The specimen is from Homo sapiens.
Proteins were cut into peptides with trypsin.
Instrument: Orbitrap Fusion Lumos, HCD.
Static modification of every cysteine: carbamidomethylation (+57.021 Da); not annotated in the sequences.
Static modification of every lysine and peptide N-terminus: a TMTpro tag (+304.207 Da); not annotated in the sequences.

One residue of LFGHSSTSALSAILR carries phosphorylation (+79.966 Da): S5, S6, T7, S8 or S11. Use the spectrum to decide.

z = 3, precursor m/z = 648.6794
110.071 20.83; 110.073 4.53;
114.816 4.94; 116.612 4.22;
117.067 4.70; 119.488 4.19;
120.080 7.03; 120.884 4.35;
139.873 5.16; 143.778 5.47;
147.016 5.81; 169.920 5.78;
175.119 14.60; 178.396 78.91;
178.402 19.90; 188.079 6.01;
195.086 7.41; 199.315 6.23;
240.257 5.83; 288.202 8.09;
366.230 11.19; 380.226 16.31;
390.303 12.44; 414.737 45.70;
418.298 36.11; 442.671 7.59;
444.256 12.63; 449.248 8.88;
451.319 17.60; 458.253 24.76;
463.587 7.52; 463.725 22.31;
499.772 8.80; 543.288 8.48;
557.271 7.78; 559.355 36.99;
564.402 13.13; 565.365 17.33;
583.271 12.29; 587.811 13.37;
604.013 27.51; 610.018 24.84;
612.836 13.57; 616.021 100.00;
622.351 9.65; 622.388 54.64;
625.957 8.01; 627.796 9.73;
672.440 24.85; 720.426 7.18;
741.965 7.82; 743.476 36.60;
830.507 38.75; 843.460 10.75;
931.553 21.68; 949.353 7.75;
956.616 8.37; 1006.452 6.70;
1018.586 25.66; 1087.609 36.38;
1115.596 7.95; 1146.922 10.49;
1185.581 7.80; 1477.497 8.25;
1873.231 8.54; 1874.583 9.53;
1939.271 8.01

It is on S5, making the peptide LFGHS[+79.9663]STSALSAILR. ion(s): b5 2+ at 463.725 and y10 at 1018.586 | fits: S5 | does not fit: S6. There is a fit between b5 2+ at 463.725, y9 at 931.553 and y10 at 1018.586 and S5, and none between b5 2+ at 463.725, y9 at 931.553 and y10 at 1018.586 and T7. b5 2+ at 463.725, y8 at 830.507 and y10 at 1018.586: consistent with S5, not with S8.

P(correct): 99%
Explained peaks:
- immonium H, 110.07
- immonium F, 120.08
- y1, 175.12
- int(GH), 195.09
- y2, 288.20
- b4 2+, 380.23
- a1, 390.30
- b5-H3PO4 2+, 414.74
- b1, 418.30
- b6-H3PO4 2+, 458.25
- b5 2+, 463.73
- y5, 559.36
- b2, 565.37
- b9-H3PO4 2+, 587.81
- y12-H3PO4 2+, 612.84
- parent-H3PO4 3+, 616.02
- b3, 622.39
- b9-H2O 2+, 627.80
- y6, 672.44
- y7, 743.48
- y8, 830.51
- y9, 931.55
- y10, 1018.59
- y11-H3PO4, 1087.61
- y11, 1185.58